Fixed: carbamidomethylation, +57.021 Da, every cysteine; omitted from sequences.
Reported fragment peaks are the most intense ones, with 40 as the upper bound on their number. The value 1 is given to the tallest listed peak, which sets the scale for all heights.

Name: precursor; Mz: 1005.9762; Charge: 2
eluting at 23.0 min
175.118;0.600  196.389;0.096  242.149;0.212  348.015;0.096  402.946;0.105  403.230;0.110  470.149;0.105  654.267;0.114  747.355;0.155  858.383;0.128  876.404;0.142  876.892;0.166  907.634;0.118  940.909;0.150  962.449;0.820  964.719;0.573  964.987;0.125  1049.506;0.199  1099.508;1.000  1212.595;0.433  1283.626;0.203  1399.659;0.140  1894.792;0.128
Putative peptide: LQQNEDALHSQNETLDR 0.99
PTMs: none
Chemical formula: C81H131N27O33
Calculated mass: 2009.9403 Da
Precursor error: -1.2 ppm
Explained intensity: 73%
Backbone bonds with an ion: 8 of 16
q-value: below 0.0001
Organism: Phaeodactylum tricornutum
Measured neutral mass: 2009.938 Da
Assigned peaks: y1 175.118, b2 242.149, y3 403.230, y6 747.355, y7-NH3 858.383, y15-H2O(2+) 876.404, y15-NH3(2+) 876.892, y16-NH3(2+) 940.909, y8 962.449, b9 1049.506, y9 1099.508, y10 1212.595, y11 1283.626

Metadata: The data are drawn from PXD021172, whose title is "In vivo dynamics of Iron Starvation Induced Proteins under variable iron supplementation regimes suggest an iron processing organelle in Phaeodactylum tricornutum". The specimen is from Phaeodactylum tricornutum. Recorded for this sample: material: cells. The protein sample was treated with trypsin for digestion. Acquisition was done on Q Exactive Plus.